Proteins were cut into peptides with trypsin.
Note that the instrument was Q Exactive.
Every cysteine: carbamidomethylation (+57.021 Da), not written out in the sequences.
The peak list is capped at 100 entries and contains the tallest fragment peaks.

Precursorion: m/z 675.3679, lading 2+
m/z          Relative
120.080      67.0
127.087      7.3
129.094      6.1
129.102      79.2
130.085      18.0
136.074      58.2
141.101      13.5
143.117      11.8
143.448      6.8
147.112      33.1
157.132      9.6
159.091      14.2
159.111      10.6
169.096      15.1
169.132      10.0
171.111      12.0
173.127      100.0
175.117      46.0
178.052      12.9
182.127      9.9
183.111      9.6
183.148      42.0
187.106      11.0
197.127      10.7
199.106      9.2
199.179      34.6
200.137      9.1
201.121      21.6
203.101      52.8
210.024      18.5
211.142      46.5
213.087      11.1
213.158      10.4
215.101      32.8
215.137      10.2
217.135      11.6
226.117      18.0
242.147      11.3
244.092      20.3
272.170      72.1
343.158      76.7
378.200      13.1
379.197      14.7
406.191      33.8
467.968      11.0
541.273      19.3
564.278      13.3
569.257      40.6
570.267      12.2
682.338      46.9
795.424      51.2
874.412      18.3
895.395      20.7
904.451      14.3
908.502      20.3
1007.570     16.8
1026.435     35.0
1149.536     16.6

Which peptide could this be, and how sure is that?
#1 VDQVIILYSGDK (confidence 99%)

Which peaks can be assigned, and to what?
y1-H2O (129.10); y1-NH3 (130.09); Imm-Y (136.07); y1 (147.11); a2 (187.11); b2 (215.10); b3 (343.16); y4 (406.19); y5 (569.26); y6 (682.34); y7 (795.42); y8 (908.50); y9 (1007.57)

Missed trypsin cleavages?
None.

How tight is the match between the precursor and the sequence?
The deviation from the calculated m/z of 675.3692 is -1.9 ppm.

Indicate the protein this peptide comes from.
Coxsackievirus and adenovirus receptor (CXADR, P78310, Homo sapiens), residues 67 to 78; the same sequence is also encoded elsewhere (other genes: 1).